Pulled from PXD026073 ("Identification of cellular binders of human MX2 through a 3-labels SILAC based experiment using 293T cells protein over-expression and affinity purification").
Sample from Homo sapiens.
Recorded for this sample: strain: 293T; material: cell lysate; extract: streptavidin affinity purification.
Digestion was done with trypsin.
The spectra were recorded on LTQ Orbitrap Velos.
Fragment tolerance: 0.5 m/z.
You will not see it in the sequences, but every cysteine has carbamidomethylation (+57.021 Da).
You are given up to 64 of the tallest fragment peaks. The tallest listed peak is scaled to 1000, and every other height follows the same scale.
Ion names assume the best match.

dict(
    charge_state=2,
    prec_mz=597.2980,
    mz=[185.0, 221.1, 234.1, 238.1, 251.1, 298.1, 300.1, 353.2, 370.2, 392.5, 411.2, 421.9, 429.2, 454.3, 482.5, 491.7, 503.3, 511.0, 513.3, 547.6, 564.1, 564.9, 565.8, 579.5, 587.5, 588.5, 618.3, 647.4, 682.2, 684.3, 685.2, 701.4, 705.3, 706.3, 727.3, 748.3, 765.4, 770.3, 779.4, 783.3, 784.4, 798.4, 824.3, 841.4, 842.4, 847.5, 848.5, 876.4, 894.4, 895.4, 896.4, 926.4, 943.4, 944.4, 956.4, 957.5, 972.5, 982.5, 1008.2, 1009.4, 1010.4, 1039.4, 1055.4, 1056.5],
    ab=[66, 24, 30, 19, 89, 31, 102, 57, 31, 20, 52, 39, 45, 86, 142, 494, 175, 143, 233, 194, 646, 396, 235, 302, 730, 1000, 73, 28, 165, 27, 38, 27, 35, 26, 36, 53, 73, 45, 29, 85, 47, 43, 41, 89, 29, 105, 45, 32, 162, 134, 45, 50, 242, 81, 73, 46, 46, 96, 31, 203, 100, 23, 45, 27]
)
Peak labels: 185.0 is y1, 221.1 is b2-NH3, 238.1 is b2, 300.1 is y2, 353.2 is b3, 411.2 is y3-H2O, 429.2 is y3, 588.5 is parent-H2O 2+, 618.3 is b5-H2O, 705.3 is y5, 748.3 is b6-NH3, 765.4 is b6, 824.3 is y6-NH3, 841.4 is y6, 842.4 is y6 iso1, 876.4 is b7-H2O, 894.4 is b7, 956.4 is y7, 957.5 is y7 iso1, 1009.4 is b8, 1010.4 is b8 iso1
Top candidate: AR(+10)DK(+8)FEEDR(+10)
Posterior probability: 99%
Other candidates: none
Mods: a heavy SILAC label on R2, a heavy SILAC label on K4 and a heavy SILAC label on R9; Calculated mass: 1192.5831 Da; Intensity explained: 30%; Backbone bonds with an ion: 6 of 8; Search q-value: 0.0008; Protein's organism: Homo sapiens; Measured neutral mass: 1192.581 Da